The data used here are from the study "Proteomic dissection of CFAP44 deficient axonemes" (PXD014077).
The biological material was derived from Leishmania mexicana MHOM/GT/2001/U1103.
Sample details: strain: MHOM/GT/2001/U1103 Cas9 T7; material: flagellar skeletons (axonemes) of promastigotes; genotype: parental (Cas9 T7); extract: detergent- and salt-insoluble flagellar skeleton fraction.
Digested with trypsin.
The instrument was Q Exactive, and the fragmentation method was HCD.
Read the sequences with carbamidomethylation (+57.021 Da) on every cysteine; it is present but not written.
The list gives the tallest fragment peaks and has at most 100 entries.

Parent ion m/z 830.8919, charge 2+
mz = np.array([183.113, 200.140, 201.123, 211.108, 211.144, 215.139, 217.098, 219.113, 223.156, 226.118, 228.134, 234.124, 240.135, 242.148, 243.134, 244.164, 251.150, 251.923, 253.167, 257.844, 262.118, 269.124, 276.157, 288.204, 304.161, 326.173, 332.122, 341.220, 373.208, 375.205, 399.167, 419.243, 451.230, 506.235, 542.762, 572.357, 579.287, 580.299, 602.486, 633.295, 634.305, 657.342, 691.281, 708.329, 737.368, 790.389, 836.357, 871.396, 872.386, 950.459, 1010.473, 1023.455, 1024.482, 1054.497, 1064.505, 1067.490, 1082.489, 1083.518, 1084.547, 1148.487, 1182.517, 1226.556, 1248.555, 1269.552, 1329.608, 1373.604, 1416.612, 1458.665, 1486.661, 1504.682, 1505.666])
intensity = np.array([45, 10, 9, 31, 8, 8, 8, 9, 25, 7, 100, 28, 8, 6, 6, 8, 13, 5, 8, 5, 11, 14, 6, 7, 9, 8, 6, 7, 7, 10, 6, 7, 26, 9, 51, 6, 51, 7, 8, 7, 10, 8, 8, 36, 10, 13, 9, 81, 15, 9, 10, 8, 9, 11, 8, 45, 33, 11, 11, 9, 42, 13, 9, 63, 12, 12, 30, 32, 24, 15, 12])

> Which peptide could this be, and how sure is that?
- LNFSDGRYEQFER (confident)

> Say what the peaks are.
200.14,a2
211.11,b2-NH3
228.13,b2
234.12,int. NF-CO
262.12,int. NF
304.16,y2
375.21,b3
451.23,y3
506.24,int. GRYE
542.76,y8^2+
579.29,y4
708.33,y5
790.39,b7
871.40,y6
1010.47,y7-NH3
1054.50,a9
1067.49,y8-NH3
1082.49,b9
1182.52,y9-NH3
1269.55,y10-NH3
1416.61,y11-NH3
1458.67,a12
1486.66,b12

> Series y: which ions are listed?
y2, y3, y4, y5, y6 and y8.